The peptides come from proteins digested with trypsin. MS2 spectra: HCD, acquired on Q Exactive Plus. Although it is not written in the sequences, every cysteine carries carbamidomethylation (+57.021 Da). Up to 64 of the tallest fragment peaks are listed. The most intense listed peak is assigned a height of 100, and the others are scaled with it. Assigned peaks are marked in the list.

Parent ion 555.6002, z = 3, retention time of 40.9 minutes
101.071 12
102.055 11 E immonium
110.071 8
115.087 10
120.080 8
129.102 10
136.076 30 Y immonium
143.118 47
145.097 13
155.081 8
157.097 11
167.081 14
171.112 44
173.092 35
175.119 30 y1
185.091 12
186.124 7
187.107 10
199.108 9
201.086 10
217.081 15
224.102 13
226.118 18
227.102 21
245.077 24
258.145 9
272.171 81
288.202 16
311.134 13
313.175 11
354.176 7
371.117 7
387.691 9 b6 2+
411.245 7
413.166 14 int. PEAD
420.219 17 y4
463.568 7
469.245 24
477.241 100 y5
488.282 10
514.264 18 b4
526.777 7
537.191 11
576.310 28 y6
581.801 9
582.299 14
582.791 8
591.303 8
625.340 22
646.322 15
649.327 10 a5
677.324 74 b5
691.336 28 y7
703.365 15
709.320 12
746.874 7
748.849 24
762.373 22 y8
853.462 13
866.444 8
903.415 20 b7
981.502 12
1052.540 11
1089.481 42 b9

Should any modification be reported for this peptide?
No modification to report.

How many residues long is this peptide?
Residues: 15.

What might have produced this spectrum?
#1 LRDEYPEADVGSASR [0.99]
Likely interfering peptide: VASPQQAQEVHAEIR (3+), giving b2 171.11, b3 258.15, y2 288.20, y4 488.28, y5 625.34, y9 1052.54